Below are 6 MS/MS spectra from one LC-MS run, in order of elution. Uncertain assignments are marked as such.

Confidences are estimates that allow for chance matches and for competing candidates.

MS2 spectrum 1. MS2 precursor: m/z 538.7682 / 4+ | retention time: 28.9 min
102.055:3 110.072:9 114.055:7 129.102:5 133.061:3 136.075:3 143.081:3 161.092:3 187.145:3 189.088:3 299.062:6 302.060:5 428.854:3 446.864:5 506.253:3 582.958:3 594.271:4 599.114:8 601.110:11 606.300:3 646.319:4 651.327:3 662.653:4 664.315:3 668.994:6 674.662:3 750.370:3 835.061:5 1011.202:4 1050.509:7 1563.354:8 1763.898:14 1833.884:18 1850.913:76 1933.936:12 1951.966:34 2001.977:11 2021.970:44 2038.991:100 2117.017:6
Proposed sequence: (ac)-ASTSTTIRSHSSSRRGFSAN
Chance of being right: 0.90
Share of listed intensity explained: 76%
Peak labels: 110.072 H immonium | 114.055 b_1 | 133.061 y_1 | 161.092 int. ST-CO | 189.088 int. ST | 651.327 y_6 | 664.315 b_13-H2O++ | 1050.509 y_10-H2O | 1763.898 y_16 | 1833.884 y_17-NH3 | 1850.913 y_17 | 1933.936 y_18-H2O | 1951.966 y_18 | 2001.977 b_19-H2O | 2021.970 y_19-NH3 | 2038.991 y_19

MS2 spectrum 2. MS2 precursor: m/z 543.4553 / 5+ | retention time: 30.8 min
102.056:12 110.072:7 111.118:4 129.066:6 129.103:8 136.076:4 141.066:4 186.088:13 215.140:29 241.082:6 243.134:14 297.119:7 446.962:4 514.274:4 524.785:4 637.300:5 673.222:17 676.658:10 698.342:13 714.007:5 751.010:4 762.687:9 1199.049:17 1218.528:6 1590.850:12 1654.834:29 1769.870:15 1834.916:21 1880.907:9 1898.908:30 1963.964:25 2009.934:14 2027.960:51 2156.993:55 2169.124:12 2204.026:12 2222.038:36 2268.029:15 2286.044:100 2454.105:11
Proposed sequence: LEGQEEEEDNRDSSM(ox)KLSFRARA
Chance of being right: 0.90
Share of listed intensity explained: 81%
Protein's organism: Homo sapiens
Peak labels: 102.056 E immonium | 186.088 int. GQ | 215.140 a_2 | 243.134 b_2 | 514.274 y_13+++ | 676.658 y_17+++ | 762.687 y_19+++ | 1199.049 b_20++ | 1590.850 y_14-CH4SO | 1654.834 y_14 | 1769.870 y_15 | 1834.916 y_16-CH4SO | 1880.907 y_16-H2O | 1898.908 y_16 | 1963.964 y_17-CH4SO | 2009.934 y_17-H2O | 2027.960 y_17 | 2156.993 y_18 | 2222.038 y_19-CH4SO | 2268.029 y_19-H2O | 2286.044 y_19 | 2454.105 y_21-NH3

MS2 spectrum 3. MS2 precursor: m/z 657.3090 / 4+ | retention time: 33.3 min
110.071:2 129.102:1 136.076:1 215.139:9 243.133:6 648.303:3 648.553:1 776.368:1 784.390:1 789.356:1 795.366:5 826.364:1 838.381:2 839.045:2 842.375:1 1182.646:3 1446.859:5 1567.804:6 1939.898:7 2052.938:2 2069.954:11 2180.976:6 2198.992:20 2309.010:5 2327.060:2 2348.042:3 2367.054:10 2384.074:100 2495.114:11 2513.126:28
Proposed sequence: LEGQEEEEDNRDSSMKLSFRAR
Chance of being right: 0.90
Share of listed intensity explained: 86%
Protein's organism: Homo sapiens
Peak labels: 215.139 a_2 | 243.133 b_2 | 795.366 y_20+++ | 838.381 y_21+++ | 1182.646 y_10 | 1567.804 y_13 | 2052.938 y_17-NH3 | 2069.954 y_17 | 2180.976 y_18-H2O | 2198.992 y_18 | 2327.060 y_19 | 2367.054 y_20-NH3 | 2384.074 y_20 | 2495.114 y_21-H2O | 2513.126 y_21

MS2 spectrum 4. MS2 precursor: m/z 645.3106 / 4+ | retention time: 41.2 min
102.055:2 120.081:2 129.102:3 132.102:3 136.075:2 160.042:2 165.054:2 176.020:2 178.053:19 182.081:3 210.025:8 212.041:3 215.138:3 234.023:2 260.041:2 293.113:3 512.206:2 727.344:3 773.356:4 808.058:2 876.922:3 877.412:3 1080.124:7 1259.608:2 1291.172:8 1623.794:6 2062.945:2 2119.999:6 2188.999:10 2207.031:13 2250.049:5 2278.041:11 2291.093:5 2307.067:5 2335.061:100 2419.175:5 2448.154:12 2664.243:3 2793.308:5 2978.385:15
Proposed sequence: unassigned

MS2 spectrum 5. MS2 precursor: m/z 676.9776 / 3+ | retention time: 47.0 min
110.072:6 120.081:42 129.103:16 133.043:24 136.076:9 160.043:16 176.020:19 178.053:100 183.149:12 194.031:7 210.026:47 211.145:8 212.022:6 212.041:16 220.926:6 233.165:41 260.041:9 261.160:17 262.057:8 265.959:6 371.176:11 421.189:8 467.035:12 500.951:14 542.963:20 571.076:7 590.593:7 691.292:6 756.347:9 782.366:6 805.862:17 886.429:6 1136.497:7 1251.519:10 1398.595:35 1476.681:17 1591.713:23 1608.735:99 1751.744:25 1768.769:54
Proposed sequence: FLC(cam)PLFDESC(cam)KDREVN
Chance of being right: 0.90
Share of listed intensity explained: 53%
Protein's organism: Homo sapiens
Peak labels: 120.081 F immonium | 133.043 C(cam) immonium | 183.149 int. PL-CO | 211.145 int. PL | 233.165 a_2 | 261.160 b_2 | 371.176 int. LC(cam)P | 421.189 b_3 | 691.292 y_11-NH3++ | 756.347 y_12++ | 1136.497 y_9 | 1251.519 y_10 | 1398.595 y_11 | 1591.713 y_13-NH3 | 1608.735 y_13 | 1751.744 y_14-NH3 | 1768.769 y_14

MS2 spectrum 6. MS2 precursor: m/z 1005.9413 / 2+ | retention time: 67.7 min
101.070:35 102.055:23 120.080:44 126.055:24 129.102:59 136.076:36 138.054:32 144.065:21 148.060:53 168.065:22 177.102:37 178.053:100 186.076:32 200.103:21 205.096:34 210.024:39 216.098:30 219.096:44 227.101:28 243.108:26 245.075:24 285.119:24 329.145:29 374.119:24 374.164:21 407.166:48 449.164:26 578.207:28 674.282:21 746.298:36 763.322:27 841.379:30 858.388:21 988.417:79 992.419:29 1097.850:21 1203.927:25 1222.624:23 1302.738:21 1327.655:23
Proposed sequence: GFEDELSEVLENQSSQAE
Chance of being right: 0.90
Share of listed intensity explained: 41%
Protein's organism: Homo sapiens
Peak labels: 101.070 Q immonium | 102.055 E immonium | 120.080 F immonium | 148.060 y_1 | 177.102 a_2 | 205.096 b_2 | 219.096 y_2 | 329.145 y_3-H2O | 374.119 int. EDE | 374.164 int. SSQA | 449.164 b_4 | 578.207 b_5 | 746.298 y_7-NH3 | 763.322 y_7 | 988.417 b_9-H2O

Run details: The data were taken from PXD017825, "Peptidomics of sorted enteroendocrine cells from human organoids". Sampled organism(s): Homo sapiens. Human ileal organoids engineered with Venus in the proglucagon locus were used to obtain GLP-1-producing L-cells by fluorescence-activated cell sorting. Venus-positive and Venus-negative sorted cell populations were compared by peptidomics to characterise the hormone content of L-cells. Sample details: strain: hGLU-Venus ileal organoid line; material: FACS-sorted cells from ileal organoids; genotype: Venus knock-in at proglucagon locus; extract: peptide extract (acetonitrile precipitation, SPE, reduced and alkylated). Measurement was carried out with no protease digestion. Spectrometer: Q Exactive.